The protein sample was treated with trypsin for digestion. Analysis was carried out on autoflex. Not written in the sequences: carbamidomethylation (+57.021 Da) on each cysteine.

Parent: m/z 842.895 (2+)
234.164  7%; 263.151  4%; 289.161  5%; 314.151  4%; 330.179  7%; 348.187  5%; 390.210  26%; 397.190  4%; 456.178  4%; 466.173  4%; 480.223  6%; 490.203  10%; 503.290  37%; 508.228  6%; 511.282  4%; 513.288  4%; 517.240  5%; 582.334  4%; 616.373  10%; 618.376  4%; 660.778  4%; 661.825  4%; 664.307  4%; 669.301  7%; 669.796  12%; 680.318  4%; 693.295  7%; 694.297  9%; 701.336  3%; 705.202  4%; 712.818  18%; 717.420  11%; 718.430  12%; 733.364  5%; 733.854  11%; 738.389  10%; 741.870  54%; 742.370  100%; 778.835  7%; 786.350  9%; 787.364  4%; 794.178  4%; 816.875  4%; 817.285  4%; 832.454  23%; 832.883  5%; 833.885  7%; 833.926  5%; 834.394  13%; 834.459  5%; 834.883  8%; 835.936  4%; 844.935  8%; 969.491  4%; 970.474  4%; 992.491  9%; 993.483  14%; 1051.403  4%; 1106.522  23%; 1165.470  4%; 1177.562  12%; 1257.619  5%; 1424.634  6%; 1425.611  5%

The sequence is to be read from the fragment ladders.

The neutral mass is 1683.775 Da for the 2+ precursor at m/z 842.895.

y series, C-terminal end first, starting from the mass of water plus a proton (19.018):
y2 289.161: +270.143 = a gap consistent with N + R
y3 390.210: +101.049 = T
y4 503.290: +113.080 = L/I
y5 616.373: +113.083 = L/I
y6 717.420: +101.047 = T
y7 832.454: +115.034 = D
y8 992.491: +160.037 = C(+57.02)
y9 1106.522: +114.031 = N
y10 1177.562: +71.040 = A
y12 1424.634: +247.072 = a gap consistent with C(+57.02) + S
Spacing between the final y ion and MH+: 260.15 = a gap consistent with F + L/I

b ions in order from the N-terminus, measured from a proton (1.007):
b 348.187: +347.180 = a gap that this step does not resolve
b 508.228: +160.041 = C(+57.02)
b 693.295: +185.067 = a gap consistent with A + N, or G + Q

Between the cleavages of b 348.187 and y 1424.634, by the precursor mass: 87.03 = S

That gives [gap 260.15]SCANCDTLLT[gap 270.143]; these steps do not settle the rest. L stands for leucine or isoleucine, which have the same mass.

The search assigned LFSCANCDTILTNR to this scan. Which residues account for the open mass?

260.15 = LF (calculated 260.152)
270.143 = NR (calculated 270.144)
Whole peptide: calculated 1683.771 Da, measured 1683.775.

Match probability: 0.99
Assigned peaks: 289.161 -> y2 | 390.210 -> y3 | 503.290 -> y4 | 616.373 -> y5 | 717.420 -> y6 | 832.454 -> y7 | 992.491 -> y8 | 1106.522 -> y9 | 1177.562 -> y10 | 669.301 -> y11^2 | 1424.634 -> y12 | 712.818 -> y12^2 | 786.350 -> y13^2 | 348.187 -> b3 | 508.228 -> b4 | 693.295 -> b6 | 660.778 -> y11-17^2 | 330.179 -> b3-18 | 490.203 -> b4-18 | 1051.403 -> b9-18 | 1165.470 -> b10-17 | 833.885 -> parent-18^2 | 834.394 -> parent-17^2 | 466.173 -> int(FSCA)